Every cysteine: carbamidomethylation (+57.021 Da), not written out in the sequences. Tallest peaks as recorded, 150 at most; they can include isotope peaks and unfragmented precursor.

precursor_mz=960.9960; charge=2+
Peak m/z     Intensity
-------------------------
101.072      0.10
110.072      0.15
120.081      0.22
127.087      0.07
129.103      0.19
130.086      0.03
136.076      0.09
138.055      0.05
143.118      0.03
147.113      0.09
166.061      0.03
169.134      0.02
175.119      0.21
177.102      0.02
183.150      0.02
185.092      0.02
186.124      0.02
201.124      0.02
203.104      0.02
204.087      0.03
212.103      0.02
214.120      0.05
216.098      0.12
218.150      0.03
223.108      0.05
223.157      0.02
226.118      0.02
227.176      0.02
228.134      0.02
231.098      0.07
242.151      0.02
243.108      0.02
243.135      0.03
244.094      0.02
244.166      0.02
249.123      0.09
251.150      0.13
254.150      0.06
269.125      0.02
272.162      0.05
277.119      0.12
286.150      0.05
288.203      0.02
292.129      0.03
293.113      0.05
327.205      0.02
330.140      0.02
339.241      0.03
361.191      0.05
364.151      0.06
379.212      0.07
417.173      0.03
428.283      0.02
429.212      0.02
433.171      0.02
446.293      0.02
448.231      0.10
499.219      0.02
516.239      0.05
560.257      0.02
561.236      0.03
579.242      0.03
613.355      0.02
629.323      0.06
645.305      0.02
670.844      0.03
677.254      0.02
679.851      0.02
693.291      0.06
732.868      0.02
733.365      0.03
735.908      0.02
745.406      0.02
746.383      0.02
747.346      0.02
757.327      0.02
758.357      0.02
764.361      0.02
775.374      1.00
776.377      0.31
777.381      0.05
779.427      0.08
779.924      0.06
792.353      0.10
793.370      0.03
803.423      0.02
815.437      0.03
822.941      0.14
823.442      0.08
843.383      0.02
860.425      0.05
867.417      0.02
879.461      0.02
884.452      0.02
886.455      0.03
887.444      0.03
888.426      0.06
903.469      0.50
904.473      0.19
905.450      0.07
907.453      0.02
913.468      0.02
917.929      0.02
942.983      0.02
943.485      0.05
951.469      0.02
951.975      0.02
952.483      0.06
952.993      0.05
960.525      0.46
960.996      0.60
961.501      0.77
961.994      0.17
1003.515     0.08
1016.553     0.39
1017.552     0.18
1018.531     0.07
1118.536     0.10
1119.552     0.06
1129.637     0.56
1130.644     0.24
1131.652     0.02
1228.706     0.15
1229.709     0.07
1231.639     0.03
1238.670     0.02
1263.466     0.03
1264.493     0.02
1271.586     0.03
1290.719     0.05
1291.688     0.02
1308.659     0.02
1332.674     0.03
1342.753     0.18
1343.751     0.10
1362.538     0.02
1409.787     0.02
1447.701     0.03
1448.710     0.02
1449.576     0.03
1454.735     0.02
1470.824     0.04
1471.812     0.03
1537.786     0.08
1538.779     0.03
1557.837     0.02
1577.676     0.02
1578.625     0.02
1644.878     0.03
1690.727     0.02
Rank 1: FESSQNVLLKPTESWR [near certain, 99%]
Modifications: none | Formula: C86H133N23O27 | Precursor mass error: +1.7 ppm | Matched intensity: 64% | Bonds covered: 11 of 15 | Taxon: Homo sapiens | Neutral mass: 1919.977 Da | Residues the ladder does not order: F1-E2, P11-E13, S14-W15
Matched peaks: {"101.072": "imm. Q", "120.081": "imm. F", "175.119": "y1+", "186.124": "internal-NV-CO", "203.104": "internal-TE-CO", "214.120": "internal-NV", "216.098": "internal-SQ", "227.176": "internal-LL", "231.098": "internal-TE", "243.108": "internal-QN", "249.123": "a2+", "277.119": "b2+", "327.205": "internal-NVL", "330.140": "internal-SQN", "339.241": "internal-LKP", "364.151": "b3+", "417.173": "internal-SSQN", "429.212": "internal-SQNV", "433.171": "b4-H2O+", "448.231": "y3+", "561.236": "b5-H2O+", "579.242": "b5+", "693.291": "b6+", "735.908": "y12++", "764.361": "a7+", "775.374": "y6+", "776.377": "y6+ isotope", "777.381": "y6+ 2nd isotope", "779.427": "y13++", "779.924": "y13++ isotope", "792.353": "b7+", "822.941": "y14++", "823.442": "y14++ isotope", "903.469": "y7+", "904.473": "y7+ isotope", "952.483": "precursor-NH3++", "952.993": "precursor-NH3++ isotope", "960.996": "precursor++", "961.501": "precursor++ isotope", "1016.553": "y8+", "1017.552": "y8+ isotope", "1018.531": "b9+", "1129.637": "y9+", "1130.644": "y9+ isotope", "1131.652": "y9+ 2nd isotope", "1228.706": "y10+", "1229.709": "y10+ isotope", "1342.753": "y11+", "1343.751": "y11+ isotope", "1557.837": "y13+", "1644.878": "y14+"}

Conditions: The sample derives from Homo sapiens. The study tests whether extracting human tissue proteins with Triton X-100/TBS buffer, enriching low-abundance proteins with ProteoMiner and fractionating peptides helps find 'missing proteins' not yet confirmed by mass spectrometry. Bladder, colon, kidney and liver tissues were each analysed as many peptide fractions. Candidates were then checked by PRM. Peptides were fragmented with HCD.